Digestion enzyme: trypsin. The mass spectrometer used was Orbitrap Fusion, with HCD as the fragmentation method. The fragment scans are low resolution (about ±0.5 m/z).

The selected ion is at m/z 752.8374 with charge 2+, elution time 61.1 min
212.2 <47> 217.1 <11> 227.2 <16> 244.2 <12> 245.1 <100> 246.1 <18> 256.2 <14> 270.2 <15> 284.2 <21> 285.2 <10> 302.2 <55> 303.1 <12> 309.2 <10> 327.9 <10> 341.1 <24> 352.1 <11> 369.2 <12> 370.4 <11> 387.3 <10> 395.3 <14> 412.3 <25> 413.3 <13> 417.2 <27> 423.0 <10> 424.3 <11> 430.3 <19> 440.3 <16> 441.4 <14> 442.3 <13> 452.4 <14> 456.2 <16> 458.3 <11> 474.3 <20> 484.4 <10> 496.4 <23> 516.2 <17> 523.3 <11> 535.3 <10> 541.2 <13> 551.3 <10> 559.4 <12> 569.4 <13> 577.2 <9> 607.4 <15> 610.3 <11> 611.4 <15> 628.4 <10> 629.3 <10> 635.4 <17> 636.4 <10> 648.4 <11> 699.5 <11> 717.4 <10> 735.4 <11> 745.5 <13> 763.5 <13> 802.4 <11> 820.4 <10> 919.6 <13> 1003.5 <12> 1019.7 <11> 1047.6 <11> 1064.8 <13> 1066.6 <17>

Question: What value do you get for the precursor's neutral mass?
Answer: (m/z − 1.00728) × 2 = 1503.660 Da.

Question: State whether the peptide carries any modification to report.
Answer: The answer is no.

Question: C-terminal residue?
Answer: E, glutamate.

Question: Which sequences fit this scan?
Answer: ASAPNPFGDAFQGPE
P(correct): 99%

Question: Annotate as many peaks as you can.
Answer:
b3-H2O	212.2
y2	245.1
y3-H2O	284.2
y3	302.2
b4-H2O	309.2
y4-H2O	412.3
b5-NH3	424.3
y4	430.3
y5	577.2
y6	648.4
y7	763.5
y8-H2O	802.4
y8	820.4

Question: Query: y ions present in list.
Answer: y2, y3, y4, y5, y6, y7 and y8.

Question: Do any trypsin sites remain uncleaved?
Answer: None present.